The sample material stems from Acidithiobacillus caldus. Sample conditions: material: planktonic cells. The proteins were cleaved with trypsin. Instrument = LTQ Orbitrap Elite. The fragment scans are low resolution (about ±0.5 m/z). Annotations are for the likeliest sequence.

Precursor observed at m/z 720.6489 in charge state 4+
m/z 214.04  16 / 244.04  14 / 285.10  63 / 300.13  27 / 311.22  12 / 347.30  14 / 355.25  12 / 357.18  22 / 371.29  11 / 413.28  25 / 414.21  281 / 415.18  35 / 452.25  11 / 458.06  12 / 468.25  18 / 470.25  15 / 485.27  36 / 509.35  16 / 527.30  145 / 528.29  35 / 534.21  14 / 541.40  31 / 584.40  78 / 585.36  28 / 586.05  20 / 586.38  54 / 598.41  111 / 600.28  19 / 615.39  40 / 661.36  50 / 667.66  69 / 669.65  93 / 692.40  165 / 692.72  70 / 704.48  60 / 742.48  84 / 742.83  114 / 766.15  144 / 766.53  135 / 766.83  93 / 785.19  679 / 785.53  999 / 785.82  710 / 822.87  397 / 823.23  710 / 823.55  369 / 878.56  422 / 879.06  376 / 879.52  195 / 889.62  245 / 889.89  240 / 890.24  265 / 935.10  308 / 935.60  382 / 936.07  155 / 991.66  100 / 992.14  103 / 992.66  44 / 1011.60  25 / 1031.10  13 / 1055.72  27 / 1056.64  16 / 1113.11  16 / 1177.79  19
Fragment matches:
m/z 704.48: y6+
m/z 878.56: y16++
m/z 935.10: y17++
m/z 991.66: y18++
m/z 1055.72: y19++
m/z 742.83: y20+++
m/z 785.53: y22+++
m/z 823.23: y23+++
m/z 285.10: b3+
m/z 414.21: b4+
m/z 527.30: b5+
m/z 584.40: b6+
m/z 1011.60: b10+
m/z 413.28: y4-NH3+
m/z 889.62: b18++ or y25+++
m/z 415.18: b4+ 13C
m/z 528.29: b5+ 13C
m/z 585.36: b6+ 13C
Possible peptides:
#1 [Carbamyl]-AVAELGADQILPEATLAAIREHHVAIK, probability 40%
Measured neutral mass: 2878.566 Da